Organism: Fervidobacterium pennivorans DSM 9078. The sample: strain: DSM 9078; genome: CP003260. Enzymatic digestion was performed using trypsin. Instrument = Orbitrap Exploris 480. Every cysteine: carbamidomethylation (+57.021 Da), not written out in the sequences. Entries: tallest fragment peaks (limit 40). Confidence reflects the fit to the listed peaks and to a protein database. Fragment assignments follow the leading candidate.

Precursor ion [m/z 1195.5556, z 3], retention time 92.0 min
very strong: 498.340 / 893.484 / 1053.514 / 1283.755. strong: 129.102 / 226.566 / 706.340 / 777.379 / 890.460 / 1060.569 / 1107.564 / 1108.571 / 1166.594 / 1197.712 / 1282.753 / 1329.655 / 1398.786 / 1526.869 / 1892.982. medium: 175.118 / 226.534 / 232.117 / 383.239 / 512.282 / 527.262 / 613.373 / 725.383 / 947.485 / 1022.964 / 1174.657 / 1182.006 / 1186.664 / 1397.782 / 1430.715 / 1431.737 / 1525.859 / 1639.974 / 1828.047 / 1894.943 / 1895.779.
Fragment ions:
y3 +HVK 383.239
y4 +E 512.282
y8 893.484
y9 +C 1053.514
y9++ 527.262
y10 +I 1166.594
y11 +Y 1329.655
y12 +T 1430.715
b6 706.340
b7 +A 777.379
b8 +I 890.460
b9 +G 947.485
b10 +L 1060.569
y1-H2O 129.102
Likeliest peptide: KYDEAVAIGLLDCIECGSCTYICPANVEHVK [0.90]
Elemental formula: C153H242N40O51S4; Cleavages seen: 12 of 30; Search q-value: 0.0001; Protein: Ion-translocating oxidoreductase complex subunit C (rnfC, H9U9Z4)